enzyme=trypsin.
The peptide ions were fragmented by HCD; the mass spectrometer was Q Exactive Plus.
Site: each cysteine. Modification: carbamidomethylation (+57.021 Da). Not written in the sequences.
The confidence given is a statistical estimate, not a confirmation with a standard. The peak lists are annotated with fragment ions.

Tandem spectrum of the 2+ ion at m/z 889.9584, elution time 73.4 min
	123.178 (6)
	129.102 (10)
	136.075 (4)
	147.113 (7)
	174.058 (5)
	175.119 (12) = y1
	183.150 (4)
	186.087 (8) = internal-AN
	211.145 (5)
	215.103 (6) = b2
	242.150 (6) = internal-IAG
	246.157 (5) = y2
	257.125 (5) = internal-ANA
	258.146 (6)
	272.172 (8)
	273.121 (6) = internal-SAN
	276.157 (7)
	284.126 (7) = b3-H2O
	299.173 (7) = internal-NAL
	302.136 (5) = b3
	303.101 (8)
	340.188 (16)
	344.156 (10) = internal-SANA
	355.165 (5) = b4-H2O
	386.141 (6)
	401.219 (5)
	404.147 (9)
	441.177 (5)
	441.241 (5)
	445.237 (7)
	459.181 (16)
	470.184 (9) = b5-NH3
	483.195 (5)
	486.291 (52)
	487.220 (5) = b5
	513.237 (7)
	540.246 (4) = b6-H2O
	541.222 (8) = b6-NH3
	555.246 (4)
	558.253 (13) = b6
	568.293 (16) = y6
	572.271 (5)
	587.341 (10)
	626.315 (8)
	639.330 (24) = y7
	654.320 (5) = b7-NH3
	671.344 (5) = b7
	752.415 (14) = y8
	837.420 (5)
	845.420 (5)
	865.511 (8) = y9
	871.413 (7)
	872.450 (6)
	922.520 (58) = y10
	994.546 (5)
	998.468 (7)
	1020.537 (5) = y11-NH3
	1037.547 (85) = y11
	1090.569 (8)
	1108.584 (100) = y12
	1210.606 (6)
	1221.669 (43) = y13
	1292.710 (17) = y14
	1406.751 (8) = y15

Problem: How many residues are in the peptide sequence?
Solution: 19 residues.

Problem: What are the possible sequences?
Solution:
* VDSANALAN[+0.9840]GLIAGGHAAR: high